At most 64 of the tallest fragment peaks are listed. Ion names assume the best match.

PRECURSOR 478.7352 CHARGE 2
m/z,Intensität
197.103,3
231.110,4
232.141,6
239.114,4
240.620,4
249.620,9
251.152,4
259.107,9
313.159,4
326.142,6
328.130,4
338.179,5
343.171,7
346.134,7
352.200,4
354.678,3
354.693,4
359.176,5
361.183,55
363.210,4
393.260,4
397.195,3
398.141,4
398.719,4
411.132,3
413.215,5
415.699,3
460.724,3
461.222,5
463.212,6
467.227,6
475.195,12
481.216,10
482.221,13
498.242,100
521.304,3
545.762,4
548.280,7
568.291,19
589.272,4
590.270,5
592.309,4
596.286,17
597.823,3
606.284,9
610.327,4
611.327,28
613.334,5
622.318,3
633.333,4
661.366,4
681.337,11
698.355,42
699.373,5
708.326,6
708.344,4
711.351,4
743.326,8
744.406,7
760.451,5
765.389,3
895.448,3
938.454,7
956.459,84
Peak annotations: 232.14 [y2+], 361.18 [y3+], 498.24 [y4+], 249.62 [y4++], 611.33 [y5+], 698.36 [y6+], 259.11 [b2+], 346.13 [b3+], 596.29 [b5+], 343.17 [y3-H2O+], 481.22 [y4-NH3+], 240.62 [y4-H2O++], 681.34 [y6-NH3+], 328.13 [b3-H2O+], 231.11 [a2+], 568.29 [a5+], 956.46 [parent+], 251.15 [internal LH], 338.18 [internal SLH], 467.23 [internal SLHE]
Best hit: [Gln->pyro-Glu]-QFSLHEGR
Probability correct: 98%
Competing matches: none
Calculated mass: 955.4512 Da; Precursor mass error: +4.9 ppm; Matched intensity: 67%; Bonds covered: 5 of 7; Order taken from the database: Q1-F2, G7-R8

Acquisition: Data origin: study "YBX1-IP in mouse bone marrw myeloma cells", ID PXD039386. Derived from Mus musculus. Sample details: material: bone marrow myeloma cells; treatment: immunoprecipitation with anti-YBX1 antibody; extract: YBX1 immunoprecipitate, in-gel trypsin digest. The peptides result from digestion with trypsin. Fragmentation: CID; instrument: Q Exactive HF.